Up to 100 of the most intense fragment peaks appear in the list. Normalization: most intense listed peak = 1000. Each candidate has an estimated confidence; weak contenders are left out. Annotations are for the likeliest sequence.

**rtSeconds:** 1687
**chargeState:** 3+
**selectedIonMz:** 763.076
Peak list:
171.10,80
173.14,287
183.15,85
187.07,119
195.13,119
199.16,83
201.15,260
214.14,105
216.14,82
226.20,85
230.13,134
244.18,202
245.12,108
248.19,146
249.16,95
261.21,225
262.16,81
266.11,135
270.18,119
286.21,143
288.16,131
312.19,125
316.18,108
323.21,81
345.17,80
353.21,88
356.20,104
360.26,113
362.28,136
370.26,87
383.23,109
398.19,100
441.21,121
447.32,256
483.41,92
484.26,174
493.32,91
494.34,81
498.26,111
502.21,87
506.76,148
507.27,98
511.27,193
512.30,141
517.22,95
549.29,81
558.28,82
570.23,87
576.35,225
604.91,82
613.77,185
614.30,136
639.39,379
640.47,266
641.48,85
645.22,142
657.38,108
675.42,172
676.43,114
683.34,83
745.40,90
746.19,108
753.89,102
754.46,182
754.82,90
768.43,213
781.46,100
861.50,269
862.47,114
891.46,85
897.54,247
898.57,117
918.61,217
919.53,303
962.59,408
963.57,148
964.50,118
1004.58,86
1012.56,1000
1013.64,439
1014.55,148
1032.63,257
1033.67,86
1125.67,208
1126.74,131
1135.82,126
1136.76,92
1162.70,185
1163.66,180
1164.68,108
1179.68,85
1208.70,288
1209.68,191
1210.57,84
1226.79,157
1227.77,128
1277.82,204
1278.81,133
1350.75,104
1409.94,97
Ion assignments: y(2)-NH3 = 244.18 | y(2) = 261.21 | b(2) = 270.18 | y(3) = 360.26 | a(3) = 370.26 | y(4) = 447.32 | a(4) = 483.41 | b(8)++ = 506.76 | y(5) = 576.35 | b(5) = 639.39 | y(6)-H2O = 657.38 | y(6) = 675.42 | y(7)-NH3 = 745.40 | b(6) = 768.43 | y(8) = 861.50 | y(8) isotope = 862.47 | b(7) = 897.54 | b(7) isotope = 898.57 | y(9) = 962.59 | y(9) isotope = 963.57 | b(8) = 1012.56 | b(8) isotope = 1013.64 | b(9) = 1125.67 | b(9) isotope = 1126.74 | y(11) = 1162.70 | b(10)-H2O = 1208.70 | b(10)-H2O isotope = 1209.68 | b(10) = 1226.79 | b(10) isotope = 1227.77
Rank 1: IRQLQEEDITVTVSVESVNK, probability 99%
Mods: none
Molecular formula: C97H167N27O36
Share of listed intensity explained: 42%
Backbone bonds with an ion: 14 of 19
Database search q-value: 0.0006
Protein match: Ribosomal protein S1 homologue (S1, Q70DX8)
Residues: 221-240
Order taken from the database: I1-R2, Q3-Q5, V13-S14, N19-K20

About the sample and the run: Organism(s): Chlamydomonas reinhardtii. Experimental condition: material: cells; genotype: expressing Venus-3xFLAG-tagged chloroplast protein; treatment: anti-FLAG affinity purification; medium: TP medium, air bubbling, 150 umol photons m-2 s-1 light; extract: FLAG pull-down eluate, in-gel tryptic digest. Digestion of the proteins employed trypsin. The data come from Orbitrap Fusion Lumos. Low-resolution MS/MS; allow 0.5 m/z on fragment masses.